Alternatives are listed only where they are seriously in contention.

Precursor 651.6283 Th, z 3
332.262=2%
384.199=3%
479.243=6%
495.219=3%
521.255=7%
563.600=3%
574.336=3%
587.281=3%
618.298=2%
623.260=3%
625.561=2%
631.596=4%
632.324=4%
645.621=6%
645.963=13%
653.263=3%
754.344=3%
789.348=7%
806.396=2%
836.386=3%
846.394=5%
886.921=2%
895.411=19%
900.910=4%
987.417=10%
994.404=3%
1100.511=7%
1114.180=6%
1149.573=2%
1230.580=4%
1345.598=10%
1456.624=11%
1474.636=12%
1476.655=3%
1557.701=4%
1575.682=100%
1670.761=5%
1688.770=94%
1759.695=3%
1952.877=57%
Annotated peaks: [(521.255, "y4"), (806.396, "y6 +WV"), (587.281, "y9^2 +HTE"), (1230.580, "y10 +G"), (1345.598, "y11 +D"), (1474.636, "y12 +E"), (1575.682, "y13 +T"), (1688.770, "y14 +I"), (895.411, "y15^2 +T"), (479.243, "b4"), (1456.624, "y12-H2O"), (1670.761, "y14-H2O"), (836.386, "y14-NH3^2"), (645.621, "precursor-H2O^3"), (645.963, "precursor-NH3^3"), (1952.877, "precursor")]
Possible identities:
1) YTITEDGHTEWVSC[Carbamidomethyl]VR (confidence 99%)
PTMs: carbamidomethylation on C14; Calculated mass: 1951.8734 Da; Mass error: -5.3 ppm; Precursor neutral mass: 1951.863 Da; Stretches of unproven order: H8-E10, W11-V12, S13-R16

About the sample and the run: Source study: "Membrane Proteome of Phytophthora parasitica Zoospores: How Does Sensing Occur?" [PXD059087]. The sample analysed here came from Phytophthora nicotianae. Experimental condition: material: zoospore cell body membrane fraction; time: zoospore stage; medium: V8 liquid medium, then 2% water agar for 7 days, zoospores released in water; extract: membrane-enriched (Mem-PER), SDS-PAGE gel band in-gel tryptic digest. The digesting enzyme was trypsin. Instrument | timsTOF Pro.